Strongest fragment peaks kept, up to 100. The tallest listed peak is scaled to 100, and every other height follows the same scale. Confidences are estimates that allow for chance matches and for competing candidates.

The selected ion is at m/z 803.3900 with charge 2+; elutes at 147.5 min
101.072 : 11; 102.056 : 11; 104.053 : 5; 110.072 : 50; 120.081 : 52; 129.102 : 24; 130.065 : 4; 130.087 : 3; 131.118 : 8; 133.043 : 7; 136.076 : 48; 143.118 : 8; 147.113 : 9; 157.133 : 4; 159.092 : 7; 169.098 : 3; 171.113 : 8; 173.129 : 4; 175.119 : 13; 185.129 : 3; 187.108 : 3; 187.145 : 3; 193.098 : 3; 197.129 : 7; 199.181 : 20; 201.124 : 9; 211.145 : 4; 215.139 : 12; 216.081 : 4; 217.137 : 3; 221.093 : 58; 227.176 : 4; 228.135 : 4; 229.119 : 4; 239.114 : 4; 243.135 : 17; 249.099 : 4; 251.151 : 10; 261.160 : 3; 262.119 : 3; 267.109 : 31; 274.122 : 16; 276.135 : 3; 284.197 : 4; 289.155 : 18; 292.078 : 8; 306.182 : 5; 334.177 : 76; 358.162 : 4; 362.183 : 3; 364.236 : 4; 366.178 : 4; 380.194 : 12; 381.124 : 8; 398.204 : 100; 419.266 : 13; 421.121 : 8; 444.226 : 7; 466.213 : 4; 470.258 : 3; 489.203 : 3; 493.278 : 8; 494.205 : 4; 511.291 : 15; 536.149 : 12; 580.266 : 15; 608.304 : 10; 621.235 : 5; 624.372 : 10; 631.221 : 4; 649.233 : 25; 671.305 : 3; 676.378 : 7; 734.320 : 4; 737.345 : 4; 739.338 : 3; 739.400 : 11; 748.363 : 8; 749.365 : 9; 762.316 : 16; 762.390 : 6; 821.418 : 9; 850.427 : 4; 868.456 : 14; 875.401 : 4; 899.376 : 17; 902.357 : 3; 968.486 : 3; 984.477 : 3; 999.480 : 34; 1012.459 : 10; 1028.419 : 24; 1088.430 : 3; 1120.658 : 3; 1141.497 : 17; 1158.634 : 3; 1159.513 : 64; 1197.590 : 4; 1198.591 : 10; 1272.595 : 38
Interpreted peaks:
* 398.204 = y3
* 334.177 = b3
* 1159.513 = y9
* 221.093 = b2
* 110.072 = Imm-H
* 136.076 = Imm-Y
* 1272.595 = y10
* 999.480 = y8
* 267.109 = int HE
* 199.181 = int II-CO
* 243.135 = y2-H2O
* 1141.497 = y9-H2O
* 274.122 = int IC[Carbamidomethyl]
* 580.266 = y9²⁺
* 511.291 = y4
* 536.149 = int C[Carbamidomethyl]MED
* 380.194 = y3-H2O
* 102.056 = Imm-E
* 739.400 = y6
* 251.151 = int IH
* 624.372 = y5
* 201.124 = int DL-CO
* 143.118 = int GI-CO
* 421.121 = int C[Carbamidomethyl]ME
* 493.278 = y4-H2O
* 171.113 = int GI
* 292.078 = int C[Carbamidomethyl]M
* 133.043 = Imm-C(cam)
* 444.226 = int GIIC[Carbamidomethyl]
* 306.182 = a3
* 104.053 = Imm-M
* 284.197 = int GII
* 227.176 = int II
* 229.119 = int DL
* 850.427 = y7-H2O
* 249.099 = int HE-H2O
* 364.236 = int LIH
* 358.162 = int EDL
* 239.114 = int HE-CO
* 193.098 = a2
* 489.203 = int MEDL
Leading candidate: YGIIC[Carbamidomethyl]MEDLIHEI (firm, 99%)
Modifications: carbamidomethylation on C5
Calculated mass: 1604.7579 Da
Intensity explained: 62%
Species: Homo sapiens
Measured neutral mass: 1604.765 Da

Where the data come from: The sample originates from Homo sapiens. Fragmentation was carried out by HCD.